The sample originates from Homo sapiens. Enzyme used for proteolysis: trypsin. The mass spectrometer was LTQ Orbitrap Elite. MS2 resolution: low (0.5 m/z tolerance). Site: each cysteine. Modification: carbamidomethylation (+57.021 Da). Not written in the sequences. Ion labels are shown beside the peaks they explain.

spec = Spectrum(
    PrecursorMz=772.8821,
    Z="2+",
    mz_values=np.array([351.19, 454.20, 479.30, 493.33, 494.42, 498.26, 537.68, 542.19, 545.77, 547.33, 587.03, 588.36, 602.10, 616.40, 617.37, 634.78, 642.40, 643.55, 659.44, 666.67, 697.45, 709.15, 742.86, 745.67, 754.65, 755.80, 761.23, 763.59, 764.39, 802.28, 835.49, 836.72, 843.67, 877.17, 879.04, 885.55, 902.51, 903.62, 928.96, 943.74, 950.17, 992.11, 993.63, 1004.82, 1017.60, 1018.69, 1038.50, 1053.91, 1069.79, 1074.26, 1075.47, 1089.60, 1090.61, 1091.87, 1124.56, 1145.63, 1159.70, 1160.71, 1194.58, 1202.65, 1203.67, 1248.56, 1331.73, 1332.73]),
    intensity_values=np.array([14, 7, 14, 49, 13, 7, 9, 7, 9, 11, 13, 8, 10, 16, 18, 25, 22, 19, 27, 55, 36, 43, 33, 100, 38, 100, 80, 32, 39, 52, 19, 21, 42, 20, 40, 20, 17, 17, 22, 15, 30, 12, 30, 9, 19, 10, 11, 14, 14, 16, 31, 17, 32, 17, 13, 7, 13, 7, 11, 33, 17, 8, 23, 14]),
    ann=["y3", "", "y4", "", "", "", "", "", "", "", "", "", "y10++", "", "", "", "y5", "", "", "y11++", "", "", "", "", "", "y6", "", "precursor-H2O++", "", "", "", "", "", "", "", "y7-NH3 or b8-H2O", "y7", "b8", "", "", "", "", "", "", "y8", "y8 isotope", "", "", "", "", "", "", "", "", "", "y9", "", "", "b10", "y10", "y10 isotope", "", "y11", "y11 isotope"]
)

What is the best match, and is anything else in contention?
- NVEGQDM[Oxidation]LYQSLK[Label:2H(4)]: 99%

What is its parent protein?
AP-1 complex subunit beta-1 (AP1B1, Q10567), residues 889 to 901; number of other genes with the same peptide: 1.

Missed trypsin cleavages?
No, none.

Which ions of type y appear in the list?
y3, y4, y5, y6, y7, y8, y9, y10 and y11.